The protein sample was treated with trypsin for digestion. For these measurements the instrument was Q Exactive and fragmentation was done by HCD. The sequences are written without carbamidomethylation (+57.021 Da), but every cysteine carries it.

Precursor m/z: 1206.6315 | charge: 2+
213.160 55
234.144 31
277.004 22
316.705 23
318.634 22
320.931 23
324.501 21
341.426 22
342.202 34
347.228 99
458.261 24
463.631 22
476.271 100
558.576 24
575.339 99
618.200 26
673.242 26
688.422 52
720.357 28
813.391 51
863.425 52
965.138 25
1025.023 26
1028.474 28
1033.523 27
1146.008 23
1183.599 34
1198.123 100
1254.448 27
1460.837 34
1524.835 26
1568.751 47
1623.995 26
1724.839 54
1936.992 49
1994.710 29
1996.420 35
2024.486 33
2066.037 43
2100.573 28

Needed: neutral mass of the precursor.
First m/z − 1.00728, then × 2: 2411.248 Da.

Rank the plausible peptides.
VLLGEEEEQRQQEGVIVELSK
Estimated confidence: confident, 99%
Other candidates: none found

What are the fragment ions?
y_4 at 476.271, precursor-NH3^2 at 1198.123, y_3 at 347.228, y_5 at 575.339, b_2 at 213.160, b_15 at 1724.839, y_6 at 688.422, b_14^2 at 813.391, b_17 at 1936.992, b_13 at 1568.751, b_18 at 2066.037, int(IVE) at 342.202, b_10 at 1183.599, y_2 at 234.144, b_12^2 at 720.357, b_18^2 at 1033.523, y_4-H2O at 458.261

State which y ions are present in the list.
y2, y3, y4, y5 and y6.

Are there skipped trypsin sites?
Cleavage did not occur after R10; the total is 1.

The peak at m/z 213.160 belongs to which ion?
At m/z 213.160 the ion is b_2, which denotes the first 2 residues (VL), charge 1+.